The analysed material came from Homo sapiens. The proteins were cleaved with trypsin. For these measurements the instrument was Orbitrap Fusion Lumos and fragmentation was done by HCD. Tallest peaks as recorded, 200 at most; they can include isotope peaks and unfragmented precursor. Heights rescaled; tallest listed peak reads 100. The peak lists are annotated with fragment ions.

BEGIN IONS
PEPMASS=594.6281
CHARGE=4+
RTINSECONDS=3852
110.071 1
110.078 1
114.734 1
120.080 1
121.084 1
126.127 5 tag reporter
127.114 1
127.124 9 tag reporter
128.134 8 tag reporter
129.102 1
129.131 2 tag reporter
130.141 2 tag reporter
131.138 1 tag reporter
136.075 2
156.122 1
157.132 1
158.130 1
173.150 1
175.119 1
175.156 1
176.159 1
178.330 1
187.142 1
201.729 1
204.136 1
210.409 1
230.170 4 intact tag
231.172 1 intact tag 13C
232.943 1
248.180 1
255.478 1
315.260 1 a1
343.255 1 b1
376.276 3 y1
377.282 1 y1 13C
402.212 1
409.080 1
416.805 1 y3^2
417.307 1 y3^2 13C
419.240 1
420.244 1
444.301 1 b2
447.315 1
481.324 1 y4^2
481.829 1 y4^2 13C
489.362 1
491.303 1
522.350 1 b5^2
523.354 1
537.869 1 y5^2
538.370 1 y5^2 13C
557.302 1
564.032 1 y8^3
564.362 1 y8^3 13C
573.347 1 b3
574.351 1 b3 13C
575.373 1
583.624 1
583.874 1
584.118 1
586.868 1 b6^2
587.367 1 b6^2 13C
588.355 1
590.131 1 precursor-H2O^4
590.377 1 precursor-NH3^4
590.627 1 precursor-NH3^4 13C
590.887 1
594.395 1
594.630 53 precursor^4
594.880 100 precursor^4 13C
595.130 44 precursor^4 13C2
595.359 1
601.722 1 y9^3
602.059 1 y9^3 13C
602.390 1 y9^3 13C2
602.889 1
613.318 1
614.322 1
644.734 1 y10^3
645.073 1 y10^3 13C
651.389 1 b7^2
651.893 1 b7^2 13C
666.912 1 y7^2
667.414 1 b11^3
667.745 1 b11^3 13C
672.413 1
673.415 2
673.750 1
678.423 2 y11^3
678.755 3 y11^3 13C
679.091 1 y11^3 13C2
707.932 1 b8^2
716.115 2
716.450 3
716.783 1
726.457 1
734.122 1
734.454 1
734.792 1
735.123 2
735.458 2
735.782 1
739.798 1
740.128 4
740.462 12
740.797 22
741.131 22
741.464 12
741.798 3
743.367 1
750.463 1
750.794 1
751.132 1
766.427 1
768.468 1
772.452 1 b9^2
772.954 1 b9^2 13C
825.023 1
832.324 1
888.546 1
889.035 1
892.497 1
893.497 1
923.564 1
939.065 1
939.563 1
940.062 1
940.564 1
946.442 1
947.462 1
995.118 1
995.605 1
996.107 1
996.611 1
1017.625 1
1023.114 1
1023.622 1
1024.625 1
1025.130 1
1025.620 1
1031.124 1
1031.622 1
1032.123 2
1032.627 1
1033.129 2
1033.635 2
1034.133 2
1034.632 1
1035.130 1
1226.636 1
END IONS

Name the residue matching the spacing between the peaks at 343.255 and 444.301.
The step is 101.046; threonine (T) has residue mass 101.048 and matches it.

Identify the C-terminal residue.
Residue: lysine (K).

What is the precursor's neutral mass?
Multiplying (m/z − 1.00728) by 4 gives a neutral mass of 2374.483 Da.

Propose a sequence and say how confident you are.
(+229.16)-ITELK(+229.16)EEIEVK(+229.16)K(+229.16) [confident, 99%]

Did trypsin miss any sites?
2, after K5 and K11.

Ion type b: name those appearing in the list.
b1, b2, b3, b5, b6, b7, b8, b9 and b11.